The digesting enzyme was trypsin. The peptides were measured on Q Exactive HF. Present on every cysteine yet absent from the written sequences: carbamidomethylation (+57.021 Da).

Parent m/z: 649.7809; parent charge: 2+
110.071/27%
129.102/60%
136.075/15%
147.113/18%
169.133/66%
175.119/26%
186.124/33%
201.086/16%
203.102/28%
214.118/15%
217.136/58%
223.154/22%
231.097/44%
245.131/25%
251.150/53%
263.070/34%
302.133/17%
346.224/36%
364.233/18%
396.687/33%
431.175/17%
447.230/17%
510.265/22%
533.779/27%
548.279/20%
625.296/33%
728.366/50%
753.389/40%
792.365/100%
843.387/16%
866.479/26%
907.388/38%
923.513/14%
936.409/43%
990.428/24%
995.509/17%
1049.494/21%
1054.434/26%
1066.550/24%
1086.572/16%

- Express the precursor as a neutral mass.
  Mass (neutral) 1297.547 Da, computed as (m/z − 1.00728) × 2.

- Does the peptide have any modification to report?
  Yes. What should be reported: oxidation on M3 and oxidation on M6.

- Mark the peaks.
  175.119,y(1) +R
447.230,y(4) +GTN
548.279,y(5) +T
792.365,y(7) +PM(ox)
396.687,y(7)²⁺
907.388,y(8) +D
1054.434,y(9) +M(ox)
245.131,b(2) +LM
728.366,y(7)-CH4SO
990.428,y(9)-CH4SO
217.136,a(2)

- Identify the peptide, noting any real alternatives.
  LMM(ox)DPM(ox)TGTNR
Probability: 0.99
Competing matches: none found

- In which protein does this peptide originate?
  RRM domain-containing protein (A0A7M7QAP7), residues 269 to 279; the same sequence is also encoded elsewhere (other genes: 25).

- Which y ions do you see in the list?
  y1, y4, y5, y7, y8 and y9.

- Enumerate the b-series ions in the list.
  b2.

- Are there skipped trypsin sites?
  There are none.